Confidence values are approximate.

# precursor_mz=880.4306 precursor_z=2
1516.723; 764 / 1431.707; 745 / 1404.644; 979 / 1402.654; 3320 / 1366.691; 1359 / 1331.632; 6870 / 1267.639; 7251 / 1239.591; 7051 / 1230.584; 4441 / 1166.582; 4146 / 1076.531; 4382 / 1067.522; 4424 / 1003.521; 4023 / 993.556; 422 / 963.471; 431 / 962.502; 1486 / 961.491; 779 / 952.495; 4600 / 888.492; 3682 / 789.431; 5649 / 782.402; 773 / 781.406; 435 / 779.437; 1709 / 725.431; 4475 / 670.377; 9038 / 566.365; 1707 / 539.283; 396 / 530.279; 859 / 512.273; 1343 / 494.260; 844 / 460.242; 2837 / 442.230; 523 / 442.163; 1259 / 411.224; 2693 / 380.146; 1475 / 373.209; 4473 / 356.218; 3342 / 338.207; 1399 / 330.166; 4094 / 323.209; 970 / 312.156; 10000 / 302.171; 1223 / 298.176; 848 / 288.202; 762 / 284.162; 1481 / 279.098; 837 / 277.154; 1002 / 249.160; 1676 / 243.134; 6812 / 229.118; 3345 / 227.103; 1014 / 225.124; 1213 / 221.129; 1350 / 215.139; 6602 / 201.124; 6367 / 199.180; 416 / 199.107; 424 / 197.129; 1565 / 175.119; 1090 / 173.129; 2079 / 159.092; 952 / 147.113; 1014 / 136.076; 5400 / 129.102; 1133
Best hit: DLTVTYDYPM[Oxidation]SAVLR (near certain)
Modified residues: oxidation on M10
Molecular formula: C78H122N18O26S
Theoretical neutral mass: 1758.8498 Da
Matched intensity: 53%
Cleavages seen: 9 of 14
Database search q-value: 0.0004
Organism: Sordaria macrospora
Stretches of unproven order: D1-L2, P9-V13
Peak annotations:
1516.723; 764 (?) / 1431.707; 745 (?) / 1404.644; 979 (?) / 1402.654; 3320 (?) / 1366.691; 1359 (?) / 1331.632; 6870 (y11) / 1267.639; 7251 (y11-CH4SO) / 1239.591; 7051 (?) / 1230.584; 4441 (y10) / 1166.582; 4146 (y10-CH4SO) / 1076.531; 4382 (?) / 1067.522; 4424 (y9) / 1003.521; 4023 (y9-CH4SO) / 993.556; 422 (?) / 963.471; 431 (?) / 962.502; 1486 (?) / 961.491; 779 (?) / 952.495; 4600 (y8) / 888.492; 3682 (y8-CH4SO) / 789.431; 5649 (y7) / 782.402; 773 (?) / 781.406; 435 (?) / 779.437; 1709 (?) / 725.431; 4475 (y7-CH4SO) / 670.377; 9038 (?) / 566.365; 1707 (?) / 539.283; 396 (?) / 530.279; 859 (b5) / 512.273; 1343 (b5-H2O) / 494.260; 844 (?) / 460.242; 2837 (?) / 442.230; 523 (?) / 442.163; 1259 (YDY internal) / 411.224; 2693 (b4-H2O) / 380.146; 1475 (TYD internal) / 373.209; 4473 (?) / 356.218; 3342 (?) / 338.207; 1399 (?) / 330.166; 4094 (b3) / 323.209; 970 (?) / 312.156; 10000 (b3-H2O) / 302.171; 1223 (a3) / 298.176; 848 (?) / 288.202; 762 (y2) / 284.162; 1481 (?) / 279.098; 837 (?) / 277.154; 1002 (?) / 249.160; 1676 (?) / 243.134; 6812 (?) / 229.118; 3345 (b2) / 227.103; 1014 (?) / 225.124; 1213 (?) / 221.129; 1350 (?) / 215.139; 6602 (?) / 201.124; 6367 (a2) / 199.180; 416 (?) / 199.107; 424 (?) / 197.129; 1565 (?) / 175.119; 1090 (y1) / 173.129; 2079 (?) / 159.092; 952 (?) / 147.113; 1014 (?) / 136.076; 5400 (imm(Y)) / 129.102; 1133 (?)

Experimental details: The sample was sourced from Sordaria macrospora. Recorded for this sample: material: mycelium; medium: biomalt maize medium (BMM), liquid; time: 3 days growth; extract: anti-TagRFP-T pulldown, in-gel tryptic digest. Protein digestion was performed with trypsin. The instrument was Q Exactive HF. These are deconvoluted peaks, so an ion of higher charge, the precursor included, can appear at its 1+ m/z.